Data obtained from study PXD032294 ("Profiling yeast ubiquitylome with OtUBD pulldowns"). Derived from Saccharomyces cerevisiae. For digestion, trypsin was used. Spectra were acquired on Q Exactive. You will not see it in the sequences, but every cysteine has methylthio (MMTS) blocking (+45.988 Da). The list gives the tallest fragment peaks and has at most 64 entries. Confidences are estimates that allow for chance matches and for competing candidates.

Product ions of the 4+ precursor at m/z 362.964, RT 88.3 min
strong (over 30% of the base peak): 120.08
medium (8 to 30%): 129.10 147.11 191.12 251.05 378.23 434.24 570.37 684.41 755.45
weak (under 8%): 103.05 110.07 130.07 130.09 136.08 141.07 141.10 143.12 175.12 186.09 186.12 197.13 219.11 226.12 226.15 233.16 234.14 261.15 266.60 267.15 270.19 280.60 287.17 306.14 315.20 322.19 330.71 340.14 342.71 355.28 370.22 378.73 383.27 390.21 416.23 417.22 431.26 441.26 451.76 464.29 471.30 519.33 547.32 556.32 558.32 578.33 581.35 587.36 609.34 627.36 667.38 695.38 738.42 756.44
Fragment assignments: 120.08 imm F; 129.10 y1-H2O; 130.09 y1-NH3; 147.11 y1; 186.09 AN internal; 191.12 FA-CO internal; 219.11 FA internal; 306.14 TFG internal; 315.20 y3; 342.71 y6++; 370.22 NVR internal; 378.23 y7++; 416.23 b4-H2O; 434.24 b4; 441.26 ANVR internal; 451.76 y8++; 471.30 y4; 519.33 a5; 547.32 b5; 570.37 y5; 667.38 y6-NH3; 684.41 y6; 738.42 y7-NH3; 755.45 y7
Candidates, best first: {"KTFGLFANVRPAK": "almost certain"}
Mods: none | Cleavages seen: 8 of 12 | Protein: Isocitrate dehydrogenase [NAD] subunit 2, mitochondrial (IDH2, P28241) | Residues: 120-132 | Species: Saccharomyces cerevisiae | Precursor neutral mass: 1447.827 Da | Residues whose order the peaks leave open: K1-G4, P11-A12